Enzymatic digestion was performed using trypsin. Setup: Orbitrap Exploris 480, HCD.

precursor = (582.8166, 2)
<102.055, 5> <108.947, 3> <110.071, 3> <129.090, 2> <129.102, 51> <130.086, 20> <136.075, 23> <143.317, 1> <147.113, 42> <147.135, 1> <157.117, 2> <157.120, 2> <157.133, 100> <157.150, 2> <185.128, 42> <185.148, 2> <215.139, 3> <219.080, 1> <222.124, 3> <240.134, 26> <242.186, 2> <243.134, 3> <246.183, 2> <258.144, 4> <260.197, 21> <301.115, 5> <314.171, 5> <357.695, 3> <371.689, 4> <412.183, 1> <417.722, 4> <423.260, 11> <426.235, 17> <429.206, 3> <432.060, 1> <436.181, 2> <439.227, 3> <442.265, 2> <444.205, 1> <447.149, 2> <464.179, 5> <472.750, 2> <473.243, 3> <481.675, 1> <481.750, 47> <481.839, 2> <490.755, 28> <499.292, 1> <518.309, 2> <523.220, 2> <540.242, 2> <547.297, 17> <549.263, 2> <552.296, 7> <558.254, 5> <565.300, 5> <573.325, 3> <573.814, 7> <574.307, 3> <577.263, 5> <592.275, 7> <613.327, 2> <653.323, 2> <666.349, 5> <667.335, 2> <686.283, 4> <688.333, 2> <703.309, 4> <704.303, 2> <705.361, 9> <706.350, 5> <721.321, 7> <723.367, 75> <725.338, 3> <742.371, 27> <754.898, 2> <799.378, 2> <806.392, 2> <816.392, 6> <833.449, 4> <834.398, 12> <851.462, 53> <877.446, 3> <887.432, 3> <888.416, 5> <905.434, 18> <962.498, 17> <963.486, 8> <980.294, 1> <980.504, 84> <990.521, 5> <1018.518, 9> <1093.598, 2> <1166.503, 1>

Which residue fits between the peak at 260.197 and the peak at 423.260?
The residue mass of tyrosine (Y) is 163.063, which matches the gap of 163.063.

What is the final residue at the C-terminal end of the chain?
K (lysine).

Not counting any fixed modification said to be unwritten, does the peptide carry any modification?
Nope.

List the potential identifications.
AIEKGNEYLK (almost certain, 99%)

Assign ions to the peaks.
102.055 = immonium E, 129.102 = y(1)-H2O, 130.086 = y(1)-NH3, 136.075 = immonium Y, 147.113 = y(1), 157.133 = a(2), 185.128 = b(2), 215.139 = internal IE-CO, 240.134 = internal EK-H2O, 242.186 = y(2)-H2O, 243.134 = internal IE, 258.144 = internal EK, 260.197 = y(2), 301.115 = internal GNE, 314.171 = b(3), 371.689 = b(7)^2+, 417.722 = y(7)-NH3^2+, 423.260 = y(3), 426.235 = y(7)^2+, 429.206 = internal EKGN, 442.265 = b(4), 464.179 = internal GNEY, 481.750 = y(8)-H2O^2+, 490.755 = y(8)^2+, 499.292 = b(5), 547.297 = y(9)^2+, 573.814 = prec-H2O^2+, 574.307 = prec-NH3^2+, 613.327 = b(6), 666.349 = y(5), 705.361 = y(6)-H2O, 723.367 = y(6), 742.371 = b(7), 833.449 = y(7)-H2O, 851.462 = y(7), 877.446 = a(8), 887.432 = b(8)-H2O, 888.416 = b(8)-NH3, 905.434 = b(8), 962.498 = y(8)-H2O, 980.504 = y(8), 990.521 = a(9), 1018.518 = b(9), 1093.598 = y(9)

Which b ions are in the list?
b2, b3, b4, b5, b6, b7, b8 and b9.

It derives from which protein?
Cycloartenol synthase-like protein (Amuc_0525, B2UNZ3), residues 46 to 55.